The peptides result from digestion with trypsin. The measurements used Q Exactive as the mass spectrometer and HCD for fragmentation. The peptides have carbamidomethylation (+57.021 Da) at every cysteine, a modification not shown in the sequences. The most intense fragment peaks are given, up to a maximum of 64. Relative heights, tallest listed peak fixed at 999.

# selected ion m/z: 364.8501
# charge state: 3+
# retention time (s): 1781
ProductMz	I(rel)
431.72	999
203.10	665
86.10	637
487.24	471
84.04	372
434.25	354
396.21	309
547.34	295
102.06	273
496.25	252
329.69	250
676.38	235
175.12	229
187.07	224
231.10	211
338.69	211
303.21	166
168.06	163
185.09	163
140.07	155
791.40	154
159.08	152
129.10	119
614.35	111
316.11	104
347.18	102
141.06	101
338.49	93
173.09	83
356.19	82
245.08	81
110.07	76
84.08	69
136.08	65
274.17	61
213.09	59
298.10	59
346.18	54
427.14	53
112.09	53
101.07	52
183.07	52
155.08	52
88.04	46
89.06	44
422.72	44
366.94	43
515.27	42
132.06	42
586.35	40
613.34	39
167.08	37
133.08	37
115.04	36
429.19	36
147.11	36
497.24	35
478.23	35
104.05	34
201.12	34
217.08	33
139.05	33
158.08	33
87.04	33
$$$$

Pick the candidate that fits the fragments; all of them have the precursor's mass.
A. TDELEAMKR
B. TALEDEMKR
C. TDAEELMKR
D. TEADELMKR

D, i.e. TEADELMKR.

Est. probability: 99%
Peak annotations:
  84.04 immonium E-18
  84.08 immonium K-17
  86.10 immonium L/I
  88.04 immonium D
  102.06 immonium E
  104.05 immonium M
  112.09 immonium R-17
  159.08 AD-28 internal
  175.12 y(1)
  187.07 AD internal
  203.10 a(2)
  213.09 b(2)-18
  217.08 DE-28 internal
  231.10 b(2)
  245.08 DE internal
  274.17 y(4)^2+
  298.10 EAD-18 internal
  303.21 y(2)
  316.11 EAD internal
  329.69 y(5)-18^2+
  338.69 y(5)^2+
  396.21 y(6)^2+
  422.72 y(7)-18^2+
  429.19 ADEL internal
  431.72 y(7)^2+
  434.25 y(3)
  487.24 y(8)-18^2+
  496.25 y(8)^2+
  547.34 y(4)
  676.38 y(5)
  791.40 y(6)